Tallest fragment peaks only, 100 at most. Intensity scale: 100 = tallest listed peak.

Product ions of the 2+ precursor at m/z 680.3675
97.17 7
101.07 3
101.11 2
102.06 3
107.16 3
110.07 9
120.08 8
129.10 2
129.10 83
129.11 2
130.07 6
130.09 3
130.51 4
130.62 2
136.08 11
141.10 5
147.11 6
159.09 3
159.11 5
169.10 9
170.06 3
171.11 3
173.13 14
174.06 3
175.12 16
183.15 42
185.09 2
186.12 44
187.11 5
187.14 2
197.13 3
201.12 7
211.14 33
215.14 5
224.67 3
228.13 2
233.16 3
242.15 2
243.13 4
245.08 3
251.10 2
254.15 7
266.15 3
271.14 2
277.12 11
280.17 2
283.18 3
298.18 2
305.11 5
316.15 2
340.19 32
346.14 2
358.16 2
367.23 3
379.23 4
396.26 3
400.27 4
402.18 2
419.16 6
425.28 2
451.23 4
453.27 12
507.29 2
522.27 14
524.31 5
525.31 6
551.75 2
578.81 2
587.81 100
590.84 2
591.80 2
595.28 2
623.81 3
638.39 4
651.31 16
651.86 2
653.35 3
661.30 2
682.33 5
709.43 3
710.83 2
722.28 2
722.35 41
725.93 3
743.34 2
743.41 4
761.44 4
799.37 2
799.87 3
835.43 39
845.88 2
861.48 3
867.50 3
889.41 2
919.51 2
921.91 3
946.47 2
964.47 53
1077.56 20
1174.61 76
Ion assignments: 175.12 [y1 +R]; 451.23 [y3 +FE]; 522.27 [y4 +A]; 651.31 [y5 +E]; 722.35 [y6 +A]; 835.43 [y7 +L]; 964.47 [y8 +E]; 1077.56 [y9 +L]; 1174.61 [y10 +P]; 587.81 [y10++]; 651.86 [y11++ +K]; 186.12 [b2 +GK]; 283.18 [b3 +P]; 396.26 [b4 +L]; 525.31 [b5 +E]; 638.39 [b6 +L]; 709.43 [b7 +A]; 946.47 [y8-H2O]; 578.81 [y10-H2O++]; 169.10 [b2-NH3]; 266.15 [b3-NH3]; 379.23 [b4-NH3]; 507.29 [b5-H2O]; 183.15 [int(PL-CO)]; 211.14 [int(PL)]; 215.14 [int(LE-CO)]; 243.13 [int(LE)]; 277.12 [int(FE)]; 340.19 [int(PLE)]; 453.27 [int(PLEL)]; 524.31 [int(PLELA)]; 653.35 [int(PLELAE)]; 101.11 [K immonium]; 102.06 [E immonium]; 120.08 [F immonium]
Peptide matches:
- GKPLELAEAFER (0.99)
PTMs: none
Formula: C61H98N16O19
Calculated mass: 1358.7194 Da
Mass error: +0.8 ppm
Share of listed intensity explained: 67%
Bonds covered: 10 of 11
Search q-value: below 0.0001
Source protein: Nucleolar pre-ribosomal-associated protein 1 (Dmel\CG12499, Q9VD07)
Organism: Drosophila melanogaster
Order not shown by the fragments: F10-E11

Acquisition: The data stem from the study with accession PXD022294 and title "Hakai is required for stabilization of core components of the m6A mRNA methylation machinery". The specimen is from Drosophila melanogaster. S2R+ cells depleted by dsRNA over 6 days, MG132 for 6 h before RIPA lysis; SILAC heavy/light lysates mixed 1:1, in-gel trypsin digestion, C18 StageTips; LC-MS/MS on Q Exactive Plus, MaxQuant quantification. Sample conditions: strain: S2R+; material: cells; genotype: control knockdown (lacZ dsRNA). Enzymatic digestion was performed using trypsin. The instrument was Q Exactive Plus, and the fragmentation method was HCD.